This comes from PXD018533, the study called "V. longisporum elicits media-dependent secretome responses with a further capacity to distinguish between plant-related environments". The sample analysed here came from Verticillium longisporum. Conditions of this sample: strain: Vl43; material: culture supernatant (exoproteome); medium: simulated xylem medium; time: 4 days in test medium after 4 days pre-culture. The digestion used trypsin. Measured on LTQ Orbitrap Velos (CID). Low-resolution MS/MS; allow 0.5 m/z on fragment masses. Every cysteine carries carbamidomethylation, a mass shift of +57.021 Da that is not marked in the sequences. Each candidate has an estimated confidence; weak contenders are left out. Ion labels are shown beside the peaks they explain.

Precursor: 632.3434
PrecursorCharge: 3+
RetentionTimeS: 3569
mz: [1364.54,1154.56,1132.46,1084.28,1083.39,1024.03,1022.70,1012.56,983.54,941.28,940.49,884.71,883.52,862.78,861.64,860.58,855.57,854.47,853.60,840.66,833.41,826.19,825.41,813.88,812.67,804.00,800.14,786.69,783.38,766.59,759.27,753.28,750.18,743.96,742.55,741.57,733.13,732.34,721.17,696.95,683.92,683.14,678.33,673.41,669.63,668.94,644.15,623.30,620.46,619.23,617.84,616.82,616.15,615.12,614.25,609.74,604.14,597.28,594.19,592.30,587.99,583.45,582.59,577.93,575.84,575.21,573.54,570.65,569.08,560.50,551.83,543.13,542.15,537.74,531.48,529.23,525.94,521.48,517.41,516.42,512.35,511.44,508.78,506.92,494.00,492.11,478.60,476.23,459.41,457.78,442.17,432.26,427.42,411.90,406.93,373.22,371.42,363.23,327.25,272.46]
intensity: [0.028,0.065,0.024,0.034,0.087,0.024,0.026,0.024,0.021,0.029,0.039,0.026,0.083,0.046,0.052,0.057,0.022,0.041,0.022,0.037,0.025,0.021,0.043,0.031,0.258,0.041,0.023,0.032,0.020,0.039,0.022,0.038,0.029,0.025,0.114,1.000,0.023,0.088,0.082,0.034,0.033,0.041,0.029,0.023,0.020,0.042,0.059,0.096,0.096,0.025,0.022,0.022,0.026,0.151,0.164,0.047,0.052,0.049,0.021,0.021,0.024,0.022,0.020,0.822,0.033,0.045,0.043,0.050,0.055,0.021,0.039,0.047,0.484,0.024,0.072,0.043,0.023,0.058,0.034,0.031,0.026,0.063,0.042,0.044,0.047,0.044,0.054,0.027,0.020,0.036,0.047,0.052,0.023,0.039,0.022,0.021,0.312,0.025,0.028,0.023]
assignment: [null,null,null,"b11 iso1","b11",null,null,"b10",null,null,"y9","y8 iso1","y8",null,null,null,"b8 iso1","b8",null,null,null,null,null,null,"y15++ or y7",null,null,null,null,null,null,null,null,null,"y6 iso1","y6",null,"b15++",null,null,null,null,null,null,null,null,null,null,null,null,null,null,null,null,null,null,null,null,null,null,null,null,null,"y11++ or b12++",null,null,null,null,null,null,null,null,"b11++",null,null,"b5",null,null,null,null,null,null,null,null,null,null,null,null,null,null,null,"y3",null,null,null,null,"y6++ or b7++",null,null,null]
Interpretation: TAVWADPITGAAPLVWAR - 99%
Mods: none; Formula: C89H135N23O23; Monoisotopic mass: 1894.0101 Da; Error: -0.9 ppm; Intensity explained: 52%; Bond coverage: 7 of 17; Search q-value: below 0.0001; Precursor neutral mass: 1894.008 Da; Order taken from the database: T1-A5, D6-I8, P13-V15, W16-R18